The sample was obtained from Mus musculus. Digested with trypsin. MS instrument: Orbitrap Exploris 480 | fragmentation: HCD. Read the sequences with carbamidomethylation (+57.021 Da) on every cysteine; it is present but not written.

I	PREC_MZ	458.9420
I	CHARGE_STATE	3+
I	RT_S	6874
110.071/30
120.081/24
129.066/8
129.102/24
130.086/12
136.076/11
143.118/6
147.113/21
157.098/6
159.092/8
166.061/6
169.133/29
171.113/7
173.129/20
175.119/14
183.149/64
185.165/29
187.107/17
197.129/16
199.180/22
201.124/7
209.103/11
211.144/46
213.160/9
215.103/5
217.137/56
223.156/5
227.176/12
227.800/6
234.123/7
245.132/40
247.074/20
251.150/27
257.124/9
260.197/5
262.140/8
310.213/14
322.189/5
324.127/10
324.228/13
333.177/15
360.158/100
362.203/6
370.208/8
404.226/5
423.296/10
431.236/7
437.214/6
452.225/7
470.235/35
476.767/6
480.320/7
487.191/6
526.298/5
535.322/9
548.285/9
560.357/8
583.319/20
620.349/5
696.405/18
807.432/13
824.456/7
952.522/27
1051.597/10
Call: PLIVGAQLIHADK
Assignment confidence: 99%
Modifications: none | Formula: C63H107N17O17 | Monoisotopic mass: 1373.8031 Da | Precursor error: +0.8 ppm | Explained intensity: 41%
Peak identities:
| m/z | ion |
|---|---|
| 110.071 | immonium H |
| 129.102 | y1-H2O |
| 130.086 | y1-NH3 |
| 147.113 | y1 |
| 183.149 | a2 |
| 211.144 | b2 |
| 257.124 | int. GAQ |
| 262.140 | y2 |
| 322.189 | int. IHA |
| 324.228 | b3 |
| 333.177 | y3 |
| 370.208 | int. GAQL |
| 404.226 | y7-NH3 2+ |
| 423.296 | b4 |
| 437.214 | int. IHAD |
| 452.225 | y4-H2O |
| 470.235 | y4 |
| 476.767 | y9 2+ |
| 480.320 | b5 |
| 526.298 | y10 2+ |
| 583.319 | y5 |
| 696.405 | y6 |
| 807.432 | y7-NH3 |
| 824.456 | y7 |
| 952.522 | y9 |
| 1051.597 | y10 |